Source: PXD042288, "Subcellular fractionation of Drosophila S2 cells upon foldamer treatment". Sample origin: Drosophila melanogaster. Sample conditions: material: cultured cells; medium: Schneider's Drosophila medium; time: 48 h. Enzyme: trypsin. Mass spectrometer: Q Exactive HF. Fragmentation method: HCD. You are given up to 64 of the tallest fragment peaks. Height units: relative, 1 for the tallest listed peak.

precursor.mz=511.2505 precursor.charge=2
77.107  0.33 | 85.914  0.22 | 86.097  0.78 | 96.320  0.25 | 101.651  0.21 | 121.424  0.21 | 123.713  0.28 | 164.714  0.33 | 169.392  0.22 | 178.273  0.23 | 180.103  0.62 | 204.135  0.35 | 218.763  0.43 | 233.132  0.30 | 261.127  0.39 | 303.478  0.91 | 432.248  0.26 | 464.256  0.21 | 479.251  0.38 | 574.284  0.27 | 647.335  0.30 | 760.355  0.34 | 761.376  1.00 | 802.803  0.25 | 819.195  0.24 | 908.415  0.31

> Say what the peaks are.
86.097 -> immonium L/I; 204.135 -> y2; 233.132 -> a2; 261.127 -> b2; 432.248 -> y4; 479.251 -> p-CH4SO(2+); 647.335 -> y6; 761.376 -> y7; 908.415 -> y8

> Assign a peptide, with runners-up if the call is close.
IM[Oxidation]NTNIDGK
Conf.: 90%

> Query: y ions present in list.
y2, y4, y6, y7 and y8.

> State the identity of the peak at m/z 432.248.
The m/z 432.248 peak is y4, meaning the last 4 residues (IDGK), charge 1+.